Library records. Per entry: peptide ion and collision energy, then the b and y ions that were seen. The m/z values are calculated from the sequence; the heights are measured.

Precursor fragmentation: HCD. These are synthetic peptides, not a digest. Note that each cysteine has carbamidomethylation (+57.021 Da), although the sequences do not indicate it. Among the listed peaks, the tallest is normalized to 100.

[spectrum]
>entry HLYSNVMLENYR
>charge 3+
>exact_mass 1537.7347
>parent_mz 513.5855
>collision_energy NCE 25
   Ion m/z   Relative annotation
   175.119          3         y1
   251.150          5         b2
   308.148          1       b5^2
   338.182          3         y2
   347.680         10       y5^2
   357.682          7       b6^2
   413.200         11       y6^2
   414.214          5         b3
   423.202          3       b7^2
   452.225         18         y3
   462.734          1       y7^2
   479.744          1       b8^2
   501.246          3         b4
   581.268         60         y4
   615.289         62         b5
   694.352        100         y5
   714.357         90         b6
   825.392         45         y6
   845.397         22         b7
   958.482          1         b8

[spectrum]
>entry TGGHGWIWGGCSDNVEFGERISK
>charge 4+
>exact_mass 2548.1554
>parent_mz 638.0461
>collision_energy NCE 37
   Ion m/z   Relative annotation
   147.113         21         y1
   159.076          9         b2
   234.145         22         y2
   347.229          9         y3
   353.157         22         b4
   410.178         44         b5
   418.735          8       y7^2
   448.214          9       b8^2
   476.725          6       b9^2
   483.256          5       y8^2
   503.330         23         y4
   514.240          5      y13^3
   532.790          6       y9^2
   589.812         11      y10^2
   596.258         97         b6
   632.373         10         y5
   647.325         12      y11^2
   689.394         69         y6
   690.841         24      y12^2
   709.342         95         b7
   770.857          6      y13^2
   799.367         11      y14^2
   827.878         29      y15^2
   836.462         87         y7
   895.421          6         b8
   920.918          5      y16^2
   952.442          5         b9
   965.505        100         y8
  1064.573         25         y9
  1178.616         19        y10
  1293.643         13        y11
  1380.675         17        y12

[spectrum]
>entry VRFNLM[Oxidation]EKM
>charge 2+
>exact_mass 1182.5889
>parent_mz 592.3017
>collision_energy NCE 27
   Ion m/z   Relative annotation
   150.058          9         y1
   256.177          6         b2
   278.153         35         y2
   389.207          9       b6^2
   407.196         14         y3
   517.288         12         b4
   517.776         19       b8^2
   554.231          8         y4
   630.372         37         b5
   777.408         62         b6
   906.450        100         b7
   928.427          8         y7
  1034.545         11         b8